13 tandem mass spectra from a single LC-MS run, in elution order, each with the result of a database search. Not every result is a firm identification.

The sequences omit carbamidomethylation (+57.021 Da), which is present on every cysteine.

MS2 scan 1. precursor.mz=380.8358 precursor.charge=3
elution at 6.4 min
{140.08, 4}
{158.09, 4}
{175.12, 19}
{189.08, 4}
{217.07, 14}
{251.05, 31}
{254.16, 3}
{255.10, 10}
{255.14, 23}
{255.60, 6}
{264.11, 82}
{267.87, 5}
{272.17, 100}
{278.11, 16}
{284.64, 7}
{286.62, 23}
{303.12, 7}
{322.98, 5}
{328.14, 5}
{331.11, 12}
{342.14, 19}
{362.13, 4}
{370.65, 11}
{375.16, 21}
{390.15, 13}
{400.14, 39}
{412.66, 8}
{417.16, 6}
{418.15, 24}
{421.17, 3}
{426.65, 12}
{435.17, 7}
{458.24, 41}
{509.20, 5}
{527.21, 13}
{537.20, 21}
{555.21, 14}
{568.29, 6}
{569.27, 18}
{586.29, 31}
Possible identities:
1) DFYQ(+0.98)QAN(+0.98)PR (prob. 0.90)
Calculated monoisotopic mass: 1139.4884 Da; Error: -2.4 ppm
Ions assigned:
- y2, 272.17
- y4, 458.24
- y5, 586.29
- y2-NH3, 255.14
- precursor-NH3^3+, 375.16
- b4-H2O, 537.20
- y1, 175.12
- y5-NH3, 569.27
- b4, 555.21
- a4, 527.21
- y1-NH3, 158.09
- int(YQ(+0.98)Q), 421.17
- y2-H2O, 254.16

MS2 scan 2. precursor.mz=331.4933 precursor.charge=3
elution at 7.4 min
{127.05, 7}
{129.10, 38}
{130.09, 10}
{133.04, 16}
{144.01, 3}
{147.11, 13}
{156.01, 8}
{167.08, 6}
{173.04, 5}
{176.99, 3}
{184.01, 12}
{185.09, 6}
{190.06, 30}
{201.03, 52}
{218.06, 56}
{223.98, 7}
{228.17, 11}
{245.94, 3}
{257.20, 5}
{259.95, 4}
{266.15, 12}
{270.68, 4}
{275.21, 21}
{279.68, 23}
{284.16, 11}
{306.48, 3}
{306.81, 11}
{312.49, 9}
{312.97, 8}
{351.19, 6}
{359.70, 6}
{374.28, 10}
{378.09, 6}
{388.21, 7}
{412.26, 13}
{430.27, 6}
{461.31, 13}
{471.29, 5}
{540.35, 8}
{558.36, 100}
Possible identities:
1) GCGCPSVKK (prob. 0.75)
Ions assigned:
- y5, 558.36
- b2, 218.06
- y1-H2O, 129.10
- a2, 190.06
- y5^2+, 279.68
- y2, 275.21
- immonium C(cam), 133.04
- int(PSVK), 412.26
- y1, 147.11
- y4, 461.31
- int(PSV-H2O), 266.15
- int(PSV), 284.16
- int(VK), 228.17
- y3, 374.28
- y1-NH3, 130.09
- y8^3+, 312.49
- y5-H2O, 540.35
- y7^2+, 388.21
- y6^2+, 359.70
- int(PS), 185.09
- int(PS-H2O), 167.08
- int(CGC), 378.09
- y6-NH3^2+, 351.19
- y2-H2O, 257.20
- y5-H2O^2+, 270.68

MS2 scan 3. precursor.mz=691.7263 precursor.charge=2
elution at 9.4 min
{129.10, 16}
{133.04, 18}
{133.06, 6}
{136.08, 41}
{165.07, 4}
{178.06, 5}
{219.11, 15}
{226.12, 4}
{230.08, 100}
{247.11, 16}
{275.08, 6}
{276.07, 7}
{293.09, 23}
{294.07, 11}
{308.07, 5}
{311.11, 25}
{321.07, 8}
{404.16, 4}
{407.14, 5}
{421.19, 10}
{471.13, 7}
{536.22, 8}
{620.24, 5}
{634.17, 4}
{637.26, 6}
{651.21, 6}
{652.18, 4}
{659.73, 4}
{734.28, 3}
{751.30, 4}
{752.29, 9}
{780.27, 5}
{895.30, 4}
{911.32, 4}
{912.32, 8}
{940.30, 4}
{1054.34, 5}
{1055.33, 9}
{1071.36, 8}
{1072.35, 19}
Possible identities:
1) YM(+15.99)CCN(+0.98)TDKCN (prob. 0.99)
Calculated monoisotopic mass: 1381.4407 Da; Error: -1.9 ppm; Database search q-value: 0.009
Ions assigned:
- immonium Y, 136.08
- b2, 311.11
- y2, 293.09
- y8, 1072.35
- immonium C(cam), 133.04
- b2-CH4SO, 247.11
- y3, 421.19
- y8-NH3, 1055.33
- y6, 752.29
- y7, 912.32
- y4, 536.22
- int(CC), 321.07
- y2-NH3, 276.07
- b3, 471.13
- y2-H2O, 275.08
- y1, 133.06
- y5, 637.26
- y8-H2O, 1054.34
- y5-NH3, 620.24
- int(M(+15.99)C), 308.07
- b3-CH4SO, 407.14
- y3-NH3, 404.16
- y7-NH3, 895.30
- precursor-CH4SO^2+, 659.73
- y6-H2O, 734.28

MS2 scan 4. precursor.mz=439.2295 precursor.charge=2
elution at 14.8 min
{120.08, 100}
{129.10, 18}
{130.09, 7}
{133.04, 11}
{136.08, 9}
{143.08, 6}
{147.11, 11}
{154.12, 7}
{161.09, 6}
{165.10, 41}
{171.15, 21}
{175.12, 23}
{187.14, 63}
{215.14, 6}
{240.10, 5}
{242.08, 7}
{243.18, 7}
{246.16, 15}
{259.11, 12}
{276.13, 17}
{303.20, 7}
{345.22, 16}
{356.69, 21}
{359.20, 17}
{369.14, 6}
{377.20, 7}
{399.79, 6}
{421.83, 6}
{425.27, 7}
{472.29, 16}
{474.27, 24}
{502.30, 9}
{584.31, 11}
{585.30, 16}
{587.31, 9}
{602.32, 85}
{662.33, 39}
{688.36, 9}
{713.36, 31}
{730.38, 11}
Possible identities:
1) FQQEVAR (prob. 0.90)
Calculated monoisotopic mass: 876.4454 Da; Error: -1.0 ppm
Ions assigned:
- immonium F, 120.08
- y5, 602.32
- y6-NH3, 713.36
- y4, 474.27
- y1, 175.12
- y6-H2O^2+, 356.69
- b2, 276.13
- y5-NH3, 585.30
- y3, 345.22
- y2, 246.16
- b2-NH3, 259.11
- y5-H2O, 584.31
- y6, 730.38

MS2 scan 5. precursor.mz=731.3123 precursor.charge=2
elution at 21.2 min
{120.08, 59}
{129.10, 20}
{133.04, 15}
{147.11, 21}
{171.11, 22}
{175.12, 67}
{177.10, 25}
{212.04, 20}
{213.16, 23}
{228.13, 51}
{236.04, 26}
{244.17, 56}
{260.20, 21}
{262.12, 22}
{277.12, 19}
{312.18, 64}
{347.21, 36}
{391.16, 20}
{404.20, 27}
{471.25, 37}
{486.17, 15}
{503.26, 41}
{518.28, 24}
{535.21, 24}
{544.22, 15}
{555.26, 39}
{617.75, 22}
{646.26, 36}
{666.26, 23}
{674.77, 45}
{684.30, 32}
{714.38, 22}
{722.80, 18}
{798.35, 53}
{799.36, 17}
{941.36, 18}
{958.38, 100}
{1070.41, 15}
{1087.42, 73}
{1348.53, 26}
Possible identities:
1) IGGFECNENEHR (prob. 0.99)
Calculated monoisotopic mass: 1460.6103 Da; Error: -0.2 ppm; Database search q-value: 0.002
Ions assigned:
- y7, 958.38
- y8, 1087.42
- y1, 175.12
- y2, 312.18
- immonium F, 120.08
- y6, 798.35
- b3, 228.13
- y11^2+, 674.77
- y4, 555.26
- y10^2+, 646.26
- y5, 684.30
- y11, 1348.53
- y8-H2O^2+, 535.21
- y11-NH3^2+, 666.26
- int(GGF), 262.12
- y9^2+, 617.75
- b2, 171.11
- y6-NH3^2+, 391.16
- int(FE), 277.12
- precursor-NH3^2+, 722.80
- y7-NH3, 941.36
- immonium C(cam), 133.04

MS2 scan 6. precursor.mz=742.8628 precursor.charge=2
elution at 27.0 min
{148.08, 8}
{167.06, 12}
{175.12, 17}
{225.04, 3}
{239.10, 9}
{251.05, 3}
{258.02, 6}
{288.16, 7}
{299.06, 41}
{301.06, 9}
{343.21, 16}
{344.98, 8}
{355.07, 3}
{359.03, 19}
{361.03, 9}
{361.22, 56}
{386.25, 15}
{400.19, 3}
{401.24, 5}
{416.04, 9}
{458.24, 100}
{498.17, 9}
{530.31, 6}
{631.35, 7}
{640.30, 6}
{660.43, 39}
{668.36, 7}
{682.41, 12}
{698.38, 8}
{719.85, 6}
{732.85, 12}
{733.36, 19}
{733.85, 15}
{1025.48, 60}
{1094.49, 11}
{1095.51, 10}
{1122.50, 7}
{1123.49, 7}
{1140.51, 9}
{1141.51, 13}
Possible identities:
1) VSRDSCFTLNQR isolated at M+2 (prob. 0.85)
Calculated monoisotopic mass: 1481.7045 Da
Ions assigned:
- b4, 458.24
- y8, 1025.48
- precursor-H2O^2+ iso1, 733.36
- y1, 175.12
- b3, 343.21
- y9 iso1, 1141.51
- precursor-H2O^2+, 732.85
- y9, 1140.51
- y5, 631.35
- y9-H2O, 1122.50
- y10-NH3^2+, 640.30
- y4, 530.31
- y3-NH3, 400.19

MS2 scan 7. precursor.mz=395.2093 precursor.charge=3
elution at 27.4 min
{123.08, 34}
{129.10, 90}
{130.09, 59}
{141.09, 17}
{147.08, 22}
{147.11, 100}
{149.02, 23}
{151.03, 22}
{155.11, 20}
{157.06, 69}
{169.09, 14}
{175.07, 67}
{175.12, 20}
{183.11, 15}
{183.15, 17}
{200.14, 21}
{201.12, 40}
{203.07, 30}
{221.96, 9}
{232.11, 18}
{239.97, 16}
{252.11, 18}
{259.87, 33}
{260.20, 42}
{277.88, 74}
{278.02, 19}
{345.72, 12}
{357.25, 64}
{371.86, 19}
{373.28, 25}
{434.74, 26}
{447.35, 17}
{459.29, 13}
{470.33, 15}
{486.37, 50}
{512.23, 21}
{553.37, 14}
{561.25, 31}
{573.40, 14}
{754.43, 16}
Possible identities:
1) SDINHM(+15.99)IPLK (prob. 0.95)
Calculated monoisotopic mass: 1182.6067 Da; Error: -0.5 ppm; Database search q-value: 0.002
Ions assigned:
- y1, 147.11
- y1-H2O, 129.10
- a2, 175.07
- y3, 357.25
- y1-NH3, 130.09
- y2, 260.20
- b2, 203.07
- y7^2+, 434.74
- int(INHM(+15.99)), 512.23
- y6, 754.43
- y4, 470.33
- y5-CH4SO, 553.37

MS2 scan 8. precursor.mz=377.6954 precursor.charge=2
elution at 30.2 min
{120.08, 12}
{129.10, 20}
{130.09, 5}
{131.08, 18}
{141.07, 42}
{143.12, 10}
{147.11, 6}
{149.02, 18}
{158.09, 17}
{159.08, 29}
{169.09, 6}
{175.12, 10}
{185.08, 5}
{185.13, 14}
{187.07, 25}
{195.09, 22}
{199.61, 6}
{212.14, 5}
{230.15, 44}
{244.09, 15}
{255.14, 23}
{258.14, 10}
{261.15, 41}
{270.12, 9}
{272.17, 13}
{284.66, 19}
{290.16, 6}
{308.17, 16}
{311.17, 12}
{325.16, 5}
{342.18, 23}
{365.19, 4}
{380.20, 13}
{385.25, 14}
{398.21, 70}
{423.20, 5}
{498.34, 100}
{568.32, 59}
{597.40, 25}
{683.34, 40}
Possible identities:
1) ADGIHGGK (prob. 0.99)
Calculated monoisotopic mass: 753.3770 Da; Error: -0.9 ppm; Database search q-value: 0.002
Ions assigned:
- y4, 398.21
- y6, 568.32
- y3, 261.15
- y7, 683.34
- a2, 159.08
- b2, 187.07
- y7^2+, 342.18
- int(HG), 195.09
- y1-H2O, 129.10
- y6^2+, 284.66
- int(GIH), 308.17
- b3, 244.09
- y4-H2O, 380.20
- y1, 147.11
- y4^2+, 199.61
- y1-NH3, 130.09
- int(DGIH), 423.20
- int(GIHG), 365.19

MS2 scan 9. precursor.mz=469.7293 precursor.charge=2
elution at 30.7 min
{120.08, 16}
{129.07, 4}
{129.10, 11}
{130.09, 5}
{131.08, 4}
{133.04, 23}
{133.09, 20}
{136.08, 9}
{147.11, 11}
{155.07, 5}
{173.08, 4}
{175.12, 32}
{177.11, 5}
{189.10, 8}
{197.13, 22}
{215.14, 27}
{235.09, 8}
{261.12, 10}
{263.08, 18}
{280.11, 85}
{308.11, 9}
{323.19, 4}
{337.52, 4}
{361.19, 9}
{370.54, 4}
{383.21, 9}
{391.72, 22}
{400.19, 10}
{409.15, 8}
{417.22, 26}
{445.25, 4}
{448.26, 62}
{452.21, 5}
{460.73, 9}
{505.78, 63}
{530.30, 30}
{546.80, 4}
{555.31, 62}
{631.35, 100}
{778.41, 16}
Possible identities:
1) CFTLNQR (prob. 0.98)
Calculated monoisotopic mass: 937.4440 Da; Error: +0.1 ppm; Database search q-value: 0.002
Ions assigned:
- y5, 631.35
- a2, 280.11
- y1, 175.12
- y4, 530.30
- int(TL), 215.14
- y3, 417.22
- a1, 133.04
- int(TL-H2O), 197.13
- immonium F, 120.08
- y6, 778.41
- y3-NH3, 400.19
- precursor-H2O^2+, 460.73
- b2, 308.11
- b3, 409.15

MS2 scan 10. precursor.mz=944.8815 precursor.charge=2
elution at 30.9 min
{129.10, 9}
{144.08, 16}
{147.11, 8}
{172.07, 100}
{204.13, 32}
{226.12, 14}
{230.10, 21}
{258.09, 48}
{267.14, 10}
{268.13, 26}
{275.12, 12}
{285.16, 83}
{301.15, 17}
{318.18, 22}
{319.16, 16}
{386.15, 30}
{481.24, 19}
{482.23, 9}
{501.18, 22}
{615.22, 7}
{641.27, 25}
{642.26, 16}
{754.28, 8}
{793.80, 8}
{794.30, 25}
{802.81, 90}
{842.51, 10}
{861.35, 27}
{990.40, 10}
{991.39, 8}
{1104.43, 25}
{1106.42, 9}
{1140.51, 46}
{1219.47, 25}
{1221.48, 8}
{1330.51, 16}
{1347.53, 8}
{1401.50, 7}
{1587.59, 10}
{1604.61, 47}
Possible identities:
1) NGLPCQN(+0.98)NQ(+0.98)GYCYNGK (prob. 0.75)
2) NGLPCQN(+0.98)N(+0.98)QGYCYNGK (prob. 0.15)
3) NGLPCQNN(+0.98)Q(+0.98)GYCYNGK (prob. 0.05)
The fragments leave the site open.
Ions assigned (best match):
- b2, 172.07
- y13^2+, 802.81
- b3, 285.16
- int(PC), 258.09
- y13, 1604.61
- y2, 204.13
- int(PCQ), 386.15
- y7, 861.35
- b3-NH3, 268.13
- y10, 1219.47
- y13-NH3^2+, 794.30
- y5, 641.27
- y9, 1104.43
- int(PCQN(+0.98)), 501.18
- y3, 318.18
- int(PC-CO), 230.10
- y4, 481.24
- y3-NH3, 301.15
- y11-NH3, 1330.51
- a2, 144.08
- y8, 990.40
- y13-NH3, 1587.59
- b3-H2O, 267.14
- y1-H2O, 129.10
- y1, 147.11
- y11, 1347.53
- y12^2+, 754.28
- int(PCQN(+0.98)N), 615.22

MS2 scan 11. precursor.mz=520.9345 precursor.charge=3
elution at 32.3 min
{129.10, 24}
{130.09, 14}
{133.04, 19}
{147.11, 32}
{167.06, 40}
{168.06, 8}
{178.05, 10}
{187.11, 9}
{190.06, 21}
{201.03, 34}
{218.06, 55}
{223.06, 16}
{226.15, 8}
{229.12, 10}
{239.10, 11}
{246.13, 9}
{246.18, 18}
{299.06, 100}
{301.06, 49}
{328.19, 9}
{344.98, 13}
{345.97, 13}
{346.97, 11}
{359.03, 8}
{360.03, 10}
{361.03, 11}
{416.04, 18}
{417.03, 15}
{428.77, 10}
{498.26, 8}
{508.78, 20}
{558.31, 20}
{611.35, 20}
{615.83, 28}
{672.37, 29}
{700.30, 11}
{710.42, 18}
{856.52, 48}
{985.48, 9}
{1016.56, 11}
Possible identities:
1) GCIN(+0.98)VCPKNSALVK (prob. 0.90)
Calculated monoisotopic mass: 1559.7800 Da; Error: +1.1 ppm
Ions assigned:
- b2, 218.06
- y8, 856.52
- y1, 147.11
- y12^2+, 672.37
- y11^2+, 615.83
- y1-H2O, 129.10
- a2, 190.06
- int(PKNSAL), 611.35
- y9^2+, 508.78
- y10^2+, 558.31
- immonium C(cam), 133.04
- y2, 246.18
- y1-NH3, 130.09
- y9, 1016.56
- y8^2+, 428.77
- int(IN(+0.98)V), 328.19
- int(PKNSA), 498.26

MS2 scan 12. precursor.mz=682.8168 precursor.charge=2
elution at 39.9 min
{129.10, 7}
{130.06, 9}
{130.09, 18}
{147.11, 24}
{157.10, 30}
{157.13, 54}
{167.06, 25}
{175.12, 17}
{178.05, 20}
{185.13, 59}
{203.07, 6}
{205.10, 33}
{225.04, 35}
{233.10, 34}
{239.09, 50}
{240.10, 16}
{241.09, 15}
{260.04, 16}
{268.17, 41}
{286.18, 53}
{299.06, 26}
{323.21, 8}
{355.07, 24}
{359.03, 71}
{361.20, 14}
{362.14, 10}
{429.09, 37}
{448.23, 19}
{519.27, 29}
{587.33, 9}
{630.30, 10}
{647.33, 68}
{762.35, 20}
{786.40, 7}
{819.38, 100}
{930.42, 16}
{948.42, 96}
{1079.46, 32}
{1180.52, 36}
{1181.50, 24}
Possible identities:
1) ALTMEGN(+0.98)QASWR (prob. 0.98)
Calculated monoisotopic mass: 1363.6190 Da; Error: -0.0 ppm; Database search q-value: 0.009
Ions assigned:
- y7, 819.38
- y8, 948.42
- y5, 647.33
- b2, 185.13
- a2, 157.13
- b3, 286.18
- b3-H2O, 268.17
- y10, 1180.52
- int(TM), 233.10
- int(TM-CO), 205.10
- y9, 1079.46
- y4, 519.27
- y6, 762.35
- y3, 448.23
- y1, 175.12
- y8-H2O, 930.42
- y2, 361.20
- y5-NH3, 630.30
- int(TME), 362.14

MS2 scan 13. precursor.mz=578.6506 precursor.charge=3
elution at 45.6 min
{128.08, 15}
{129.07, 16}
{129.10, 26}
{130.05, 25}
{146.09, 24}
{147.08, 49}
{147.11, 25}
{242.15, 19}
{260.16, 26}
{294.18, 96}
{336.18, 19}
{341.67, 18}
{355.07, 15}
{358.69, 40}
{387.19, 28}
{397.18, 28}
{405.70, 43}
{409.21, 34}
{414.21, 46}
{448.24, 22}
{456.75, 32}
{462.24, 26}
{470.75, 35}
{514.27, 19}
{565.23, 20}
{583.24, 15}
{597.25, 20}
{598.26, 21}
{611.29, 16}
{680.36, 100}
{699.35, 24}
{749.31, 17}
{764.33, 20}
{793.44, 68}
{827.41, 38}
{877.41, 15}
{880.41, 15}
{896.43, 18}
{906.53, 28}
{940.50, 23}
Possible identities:
1) KRNDNAQLLTGIDFK isolated at M+1 (prob. 0.99)
Calculated monoisotopic mass: 1731.9268 Da
Ions assigned:
- y6, 680.36
- y2, 294.18
- y7, 793.44
- b7^2+, 414.21
- b7-NH3^2+, 405.70
- b7, 827.41
- b8^2+, 470.75
- y3, 409.21
- y8, 906.53
- int(TGID), 387.19
- b8-NH3^2+, 462.24
- y1-H2O, 129.10
- y1, 147.11
- b6, 699.35
- b8, 940.50
- int(QL), 242.15
- b4, 514.27
- b6-NH3^2+, 341.67
- b5-NH3, 611.29

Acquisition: Species listed for the study: Naja mossambica and Naja nigricincta nigricincta. Venom separated by SDS-PAGE (silver-stained or unstained) and in-gel trypsin digested, or acetonitrile-precipitated supernatant analysed undigested or in-solution digested; nano-LC C18 (15 cm) on Q Exactive / Q Exactive HF, DDA with repeated runs using exclusion lists. Conditions of this sample: material: venom; extract: unstained SDS-PAGE, in-gel trypsin digestion; method: DDA re-run with precursor exclusion list. The proteins underwent trypsin digestion.